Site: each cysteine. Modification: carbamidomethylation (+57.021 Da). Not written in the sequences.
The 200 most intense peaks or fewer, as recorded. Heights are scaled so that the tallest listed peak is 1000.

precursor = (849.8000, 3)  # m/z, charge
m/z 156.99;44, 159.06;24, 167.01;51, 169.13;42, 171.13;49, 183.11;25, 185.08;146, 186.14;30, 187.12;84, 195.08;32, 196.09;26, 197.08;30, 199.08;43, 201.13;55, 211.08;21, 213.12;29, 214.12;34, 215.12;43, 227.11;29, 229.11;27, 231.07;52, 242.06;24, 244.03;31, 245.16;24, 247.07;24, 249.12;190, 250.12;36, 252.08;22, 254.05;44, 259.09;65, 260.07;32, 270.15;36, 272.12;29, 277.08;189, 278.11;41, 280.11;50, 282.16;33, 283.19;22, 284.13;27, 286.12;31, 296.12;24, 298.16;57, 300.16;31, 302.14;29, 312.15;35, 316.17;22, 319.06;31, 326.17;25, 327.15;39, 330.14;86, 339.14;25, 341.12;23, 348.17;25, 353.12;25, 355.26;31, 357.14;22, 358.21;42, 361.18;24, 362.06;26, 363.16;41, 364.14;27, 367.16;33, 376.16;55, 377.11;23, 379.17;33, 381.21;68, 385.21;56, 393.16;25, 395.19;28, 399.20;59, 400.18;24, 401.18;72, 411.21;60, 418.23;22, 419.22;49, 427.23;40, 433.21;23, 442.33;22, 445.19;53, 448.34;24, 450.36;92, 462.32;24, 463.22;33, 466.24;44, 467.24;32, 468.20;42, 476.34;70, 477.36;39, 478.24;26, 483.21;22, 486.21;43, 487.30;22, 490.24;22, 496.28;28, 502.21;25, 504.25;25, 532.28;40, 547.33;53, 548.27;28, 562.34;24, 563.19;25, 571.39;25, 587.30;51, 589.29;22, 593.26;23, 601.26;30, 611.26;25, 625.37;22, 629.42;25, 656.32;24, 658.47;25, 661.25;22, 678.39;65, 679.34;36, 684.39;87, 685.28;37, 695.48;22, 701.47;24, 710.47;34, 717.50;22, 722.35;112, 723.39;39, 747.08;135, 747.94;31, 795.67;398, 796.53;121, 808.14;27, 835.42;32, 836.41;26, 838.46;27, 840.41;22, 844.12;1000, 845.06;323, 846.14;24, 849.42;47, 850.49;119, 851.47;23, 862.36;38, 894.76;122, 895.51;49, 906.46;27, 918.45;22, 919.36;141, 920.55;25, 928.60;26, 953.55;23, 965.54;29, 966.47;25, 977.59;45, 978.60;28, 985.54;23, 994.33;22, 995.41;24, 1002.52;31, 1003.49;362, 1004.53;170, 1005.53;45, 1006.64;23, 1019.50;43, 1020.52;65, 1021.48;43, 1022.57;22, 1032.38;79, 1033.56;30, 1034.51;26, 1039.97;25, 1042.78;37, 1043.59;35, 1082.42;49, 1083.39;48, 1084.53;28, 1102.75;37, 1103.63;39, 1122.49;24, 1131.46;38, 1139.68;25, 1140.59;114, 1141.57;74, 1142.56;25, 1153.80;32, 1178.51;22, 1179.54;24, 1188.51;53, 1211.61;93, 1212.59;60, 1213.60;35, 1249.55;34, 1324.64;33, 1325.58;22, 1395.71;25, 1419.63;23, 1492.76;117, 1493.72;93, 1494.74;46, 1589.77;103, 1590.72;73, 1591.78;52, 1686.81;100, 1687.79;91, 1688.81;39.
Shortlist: {"EFVSPSLTPPPAIAHPALPTIPER[Label:13C(6)15N(4)]": "99%"}
Modified residues: a heavy SILAC label on R24
Share of listed intensity explained: 29%
Source protein: Unconventional prefoldin RPB5 interactor 1 (URI1, O94763)
Position in protein: 485-508
Neutral mass: 2546.378 Da
Residues whose order the peaks leave open: E1-F2, P5-L7, T20-I21, P22-E23
Labelled peaks:
* 795.67 = y15++
* 1003.49 = y9
* 249.12 = a2
* 277.08 = b2
* 1004.53 = y9 iso1
* 185.08 = y1
* 747.08 = y14++
* 894.76 = y17++
* 1492.76 = y14
* 1140.59 = y10
* 722.35 = y6
* 1589.77 = y15
* 1686.81 = y16
* 1211.61 = y11
* 1493.72 = y14 iso1
* 1687.79 = y16 iso1
* 1141.57 = y10 iso1
* 1590.72 = y15 iso1
* 1212.59 = y11 iso1
* 411.21 = y3
* 376.16 = b3
* 723.39 = y6 iso1
* 463.22 = b4
* 1324.64 = y12
* 835.42 = y7
* 906.46 = y8
* 1395.71 = y13
* 348.17 = a3
* 625.37 = y5
* 1325.58 = y12 iso1

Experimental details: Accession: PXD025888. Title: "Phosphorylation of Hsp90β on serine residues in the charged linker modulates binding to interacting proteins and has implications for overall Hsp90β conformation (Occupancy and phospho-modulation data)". Sample origin: Homo sapiens. The peptides were measured on Orbitrap Fusion. MS2 resolution: low (0.5 m/z tolerance).